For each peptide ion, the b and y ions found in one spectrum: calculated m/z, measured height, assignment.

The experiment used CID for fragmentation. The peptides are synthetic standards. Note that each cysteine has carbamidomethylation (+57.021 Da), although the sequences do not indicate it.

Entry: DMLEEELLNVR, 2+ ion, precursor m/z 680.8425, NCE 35
247.075 / 13 "b2"
274.187 / 23 "y2"
360.159 / 15 "b3"
372.224 / 3 "y6^2"
388.230 / 100 "y3"
436.745 / 1 "y7^2"
489.201 / 19 "b4"
501.267 / 70 "y8^2"
501.314 / 70 "y4"
557.809 / 34 "y9^2"
614.398 / 31 "y5"
618.244 / 17 "b5"
623.329 / 3 "y10^2"
743.441 / 31 "y6"
747.287 / 21 "b6"
860.371 / 62 "b7"
872.484 / 58 "y7"
973.455 / 93 "b8"
1001.526 / 50 "y8"
1087.498 / 23 "b9"
1114.610 / 16 "y9"
1186.566 / 26 "b10"
1245.651 / 1 "y10"

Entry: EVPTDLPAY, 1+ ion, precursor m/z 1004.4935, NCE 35
326.171 / 1 "b3"
350.171 / 13 "y3"
427.219 / 17 "b4"
463.255 / 5 "y4"
542.246 / 1 "b5"
578.282 / 1 "y5"
655.330 / 93 "b6"
679.330 / 1 "y6"
752.383 / 2 "b7"
776.383 / 100 "y7"
823.420 / 11 "b8"
875.451 / 1 "y8"

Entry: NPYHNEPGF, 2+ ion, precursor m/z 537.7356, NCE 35
166.086 / 16 "y1"
212.103 / 5 "b2"
223.108 / 4 "y2"
320.160 / 99 "y3"
350.656 / 1 "y6^2"
375.166 / 4 "b3"
378.159 / 2 "b6^2"
426.685 / 15 "b7^2"
432.188 / 9 "y7^2"
449.203 / 8 "y4"
480.714 / 36 "y8^2"
512.225 / 9 "b4"
626.268 / 8 "b5"
700.305 / 6 "y6"
755.311 / 100 "b6"
852.363 / 6 "b7"
863.368 / 7 "y7"
909.385 / 19 "b8"
960.421 / 1 "y8"

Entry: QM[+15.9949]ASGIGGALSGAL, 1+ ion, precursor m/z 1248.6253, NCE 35
434.170 / 1 "b4"
460.277 / 2 "y5"
491.192 / 2 "b5"
531.314 / 2 "y6"
588.335 / 4 "y7"
604.276 / 6 "b6"
645.357 / 20 "y8"
661.297 / 5 "b7"
718.319 / 2 "b8"
758.441 / 7 "y9"
789.356 / 10 "b9"
815.462 / 19 "y10"
902.440 / 38 "b10"
902.494 / 38 "y11"
973.531 / 26 "y12"
989.472 / 21 "b11"
1046.494 / 30 "b12"
1117.531 / 100 "b13"
1120.567 / 4 "y13"

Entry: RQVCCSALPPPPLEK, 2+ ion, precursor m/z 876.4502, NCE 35
276.155 / 1 "y2"
285.167 / 1 "b2"
384.235 / 1 "b3"
389.229 / 2 "y7^2"
389.239 / 2 "y3"
481.289 / 1 "y9^2"
486.292 / 4 "y4"
488.229 / 2 "b8^2"
524.805 / 1 "y10^2"
536.755 / 2 "b9^2"
544.266 / 1 "b4"
583.345 / 18 "y5"
585.281 / 3 "b10^2"
604.821 / 2 "y11^2"
633.808 / 2 "b11^2"
680.398 / 19 "y6"
682.334 / 2 "b12^2"
684.836 / 1 "y12^2"
704.297 / 2 "b5"
734.370 / 1 "y13^2"
777.451 / 75 "y7"
791.329 / 3 "b6"
798.400 / 1 "y14^2"
803.397 / 6 "b14^2"
862.366 / 7 "b7"
890.535 / 1 "y8"
961.572 / 1 "y9"
975.450 / 100 "b8"
1048.604 / 3 "y10"
1072.503 / 18 "b9"
1169.555 / 7 "b10"
1208.634 / 1 "y11"
1266.608 / 2 "b11"
1363.661 / 1 "b12"
1368.665 / 2 "y12"
1467.733 / 1 "y13"
1476.745 / 2 "b13"
1595.792 / 2 "y14"
1605.788 / 3 "b14"

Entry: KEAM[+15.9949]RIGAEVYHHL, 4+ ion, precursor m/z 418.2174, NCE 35
132.102 / 4 "y1"
135.084 / 1 "y2^2"
136.078 / 9 "y3^3"
203.614 / 1 "y3^2"
211.444 / 1 "b5^3"
223.455 / 1 "y5^3"
249.139 / 1 "b6^3"
258.145 / 2 "b2"
268.146 / 1 "b7^3"
269.161 / 14 "y2"
285.145 / 23 "y4^2"
290.149 / 1 "y7^3"
291.825 / 1 "b8^3"
316.663 / 3 "b5^2"
329.182 / 2 "b3"
334.679 / 30 "y5^2"
334.839 / 30 "b9^3"
346.850 / 2 "y9^3"
373.205 / 3 "b6^2"
401.716 / 3 "b7^2"
406.220 / 34 "y3"
422.217 / 1 "b11^3"
434.719 / 1 "y7^2"
437.234 / 10 "b8^2"
447.896 / 1 "y11^3"
463.230 / 3 "y8^2"
471.575 / 20 "y12^3"
476.217 / 1 "b4"
501.755 / 70 "b9^2"
513.589 / 100 "b13^3"
514.589 / 30 "y13^3"
519.772 / 14 "y9^2"
551.290 / 44 "b10^2"
569.283 / 41 "y4"
597.823 / 1 "y10^2"
632.318 / 1 "b5"
632.821 / 4 "b11^2"
668.352 / 7 "y5"
671.340 / 3 "y11^2"
701.351 / 15 "b12^2"
745.403 / 2 "b6"
797.394 / 1 "y6"
802.424 / 1 "b7"
868.431 / 1 "y7"
873.461 / 1 "b8"
925.453 / 1 "y8"
1002.504 / 1 "b9"

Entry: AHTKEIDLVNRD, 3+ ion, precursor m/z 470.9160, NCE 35
134.045 / 2 "y1"
209.103 / 22 "b2"
252.132 / 1 "y4^2"
284.148 / 3 "b5^2"
290.146 / 15 "y2"
308.674 / 6 "y5^2"
310.151 / 9 "b3"
340.690 / 20 "b6^2"
366.188 / 7 "y6^2"
398.203 / 54 "b7^2"
404.189 / 100 "y3"
422.730 / 10 "y7^2"
438.246 / 20 "b4"
454.745 / 34 "b8^2"
487.251 / 1 "y8^2"
503.257 / 58 "y4"
504.280 / 30 "b9^2"
551.299 / 9 "y9^2"
561.301 / 8 "b10^2"
567.289 / 9 "b5"
601.822 / 90 "y10^2"
616.341 / 45 "y5"
639.352 / 24 "b11^2"
670.352 / 12 "y11^2"
680.373 / 17 "b6"
731.368 / 19 "y6"
795.400 / 11 "b7"
844.452 / 4 "y7"
908.484 / 3 "b8"
973.495 / 3 "y8"

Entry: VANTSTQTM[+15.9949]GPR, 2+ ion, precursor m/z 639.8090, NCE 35
272.172 / 4 "y2"
285.156 / 11 "b3"
329.193 / 17 "y3"
353.171 / 1 "y6^2"
386.203 / 23 "b4"
447.211 / 1 "y8^2"
473.235 / 11 "b5"
476.229 / 11 "y4"
497.735 / 6 "y9^2"
554.756 / 100 "y10^2"
574.283 / 5 "b6"
577.276 / 41 "y5"
590.275 / 25 "y11^2"
702.342 / 9 "b7"
705.335 / 26 "y6"
803.389 / 5 "b8"
806.383 / 89 "y7"
893.415 / 87 "y8"
950.425 / 6 "b9"
994.462 / 33 "y9"
1007.446 / 1 "b10"
1104.499 / 1 "b11"
1108.505 / 9 "y10"
1179.542 / 1 "y11"

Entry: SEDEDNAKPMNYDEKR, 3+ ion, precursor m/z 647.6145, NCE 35
217.082 / 6 "b2"
274.145 / 1 "y4^2"
303.214 / 4 "y2"
332.109 / 3 "b3"
355.677 / 1 "y5^2"
412.698 / 1 "y6^2"
432.257 / 3 "y3"
445.180 / 1 "b8^2"
461.151 / 1 "b4"
478.219 / 1 "y7^2"
493.707 / 1 "b9^2"
526.745 / 17 "y8^2"
547.283 / 4 "y4"
559.227 / 1 "b10^2"
576.178 / 18 "b5"
590.793 / 5 "y9^2"
616.248 / 1 "b11^2"
626.311 / 7 "y10^2"
683.333 / 13 "y11^2"
690.221 / 1 "b6"
697.780 / 1 "b12^2"
710.347 / 3 "y5"
740.846 / 21 "y12^2"
755.294 / 1 "b13^2"
761.258 / 3 "b7"
805.367 / 20 "y13^2"
819.815 / 1 "b14^2"
824.390 / 3 "y6"
862.881 / 100 "y14^2"
883.862 / 1 "b15^2"
889.353 / 1 "b8"
927.402 / 2 "y15^2"
955.430 / 1 "y7"
986.406 / 1 "b9"
1052.483 / 8 "y8"
1117.447 / 1 "b10"
1180.578 / 1 "y9"
1231.490 / 1 "b11"
1251.615 / 1 "y10"
1365.658 / 1 "y11"
1394.553 / 1 "b12"
1509.580 / 1 "b13"
1638.622 / 1 "b14"

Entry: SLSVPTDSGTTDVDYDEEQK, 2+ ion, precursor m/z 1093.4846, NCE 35
387.224 / 2 "b4"
404.214 / 2 "y3"
484.277 / 1 "b5"
533.257 / 8 "y4"
585.324 / 1 "b6"
621.262 / 1 "y10^2"
648.284 / 11 "y5"
671.786 / 1 "y11^2"
700.297 / 3 "y12^2"
700.351 / 3 "b7"
743.813 / 1 "y13^2"
787.383 / 1 "b8"
811.347 / 19 "y6"
844.405 / 1 "b9"
926.374 / 38 "y7"
945.452 / 2 "b10"
949.911 / 46 "y17^2"
993.427 / 24 "y18^2"
1025.442 / 17 "y8"
1046.500 / 2 "b11"
1049.969 / 1 "y19^2"
1140.469 / 17 "y9"
1161.527 / 5 "b12"
1241.517 / 17 "y10"
1260.595 / 5 "b13"
1342.564 / 9 "y11"
1375.622 / 8 "b14"
1399.586 / 18 "y12"
1486.618 / 27 "y13"
1538.686 / 3 "b15"
1601.645 / 8 "y14"
1653.713 / 6 "b16"
1702.693 / 3 "y15"
1782.755 / 9 "b17"
1799.745 / 100 "y16"
1898.814 / 1 "y17"
1911.798 / 3 "b18"
1985.846 / 1 "y18"

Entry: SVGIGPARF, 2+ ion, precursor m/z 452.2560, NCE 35
166.086 / 2 "y1"
187.108 / 22 "b2"
244.129 / 11 "b3"
274.153 / 1 "y5^2"
322.187 / 2 "y2"
357.213 / 42 "b4"
359.206 / 28 "y7^2"
369.716 / 6 "b8^2"
393.224 / 1 "y3"
408.740 / 1 "y8^2"
414.235 / 14 "b5"
490.277 / 29 "y4"
511.287 / 1 "b6"
547.299 / 100 "y5"
582.325 / 1 "b7"
660.383 / 6 "y6"
717.404 / 69 "y7"
738.426 / 4 "b8"
816.473 / 1 "y8"

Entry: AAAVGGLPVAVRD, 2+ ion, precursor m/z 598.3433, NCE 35
214.119 / 6 "b3"
290.146 / 17 "y2"
313.187 / 15 "b4"
370.208 / 12 "b5"
385.232 / 1 "y7^2"
389.214 / 6 "y3"
427.230 / 4 "b6"
442.253 / 1 "y9^2"
460.251 / 9 "y4"
491.788 / 16 "y10^2"
527.306 / 18 "y11^2"
531.825 / 28 "b12^2"
540.314 / 75 "b7"
559.320 / 7 "y5"
562.825 / 4 "y12^2"
637.367 / 1 "b8"
656.373 / 100 "y6"
736.435 / 6 "b9"
769.457 / 9 "y7"
807.472 / 5 "b10"
826.478 / 24 "y8"
883.500 / 76 "y9"
906.541 / 18 "b11"
982.568 / 8 "y10"
1053.605 / 2 "y11"
1062.642 / 1 "b12"